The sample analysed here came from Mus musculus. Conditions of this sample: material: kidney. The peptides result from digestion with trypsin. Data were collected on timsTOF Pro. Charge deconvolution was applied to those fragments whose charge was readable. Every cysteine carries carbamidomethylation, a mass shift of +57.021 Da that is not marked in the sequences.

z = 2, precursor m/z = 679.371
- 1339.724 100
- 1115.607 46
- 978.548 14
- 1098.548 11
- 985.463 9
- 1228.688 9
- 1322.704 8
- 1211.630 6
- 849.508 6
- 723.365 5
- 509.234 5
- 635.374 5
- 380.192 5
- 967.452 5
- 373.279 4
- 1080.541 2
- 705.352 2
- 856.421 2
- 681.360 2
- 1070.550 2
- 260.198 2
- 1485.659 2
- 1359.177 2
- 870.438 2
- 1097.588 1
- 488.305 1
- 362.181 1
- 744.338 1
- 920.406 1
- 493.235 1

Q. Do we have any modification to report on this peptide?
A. Yes, the peptide has hydroxyisobutyrylation on K5.

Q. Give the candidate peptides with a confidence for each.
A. ELHEK(hib)FDLLK, probability 90%

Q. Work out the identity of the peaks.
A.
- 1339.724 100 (?)
- 1115.607 46 (y8)
- 978.548 14 (y7)
- 1098.548 11 (b8)
- 985.463 9 (b7)
- 1228.688 9 (y9)
- 1322.704 8 (?)
- 1211.630 6 (b9)
- 849.508 6 (y6)
- 723.365 5 (b5)
- 509.234 5 (b4)
- 635.374 5 (y5)
- 380.192 5 (b3)
- 967.452 5 (b7-H2O)
- 373.279 4 (y3)
- 1080.541 2 (b8-H2O)
- 705.352 2 (b5-H2O)
- 856.421 2 (?)
- 681.360 2 (?)
- 1070.550 2 (a8)
- 260.198 2 (y2)
- 1485.659 2 (?)
- 1359.177 2 (?)
- 870.438 2 (b6)
- 1097.588 1 (y8-H2O)
- 488.305 1 (y4)
- 362.181 1 (?)
- 744.338 1 (?)
- 920.406 1 (?)
- 493.235 1 (b7²⁺)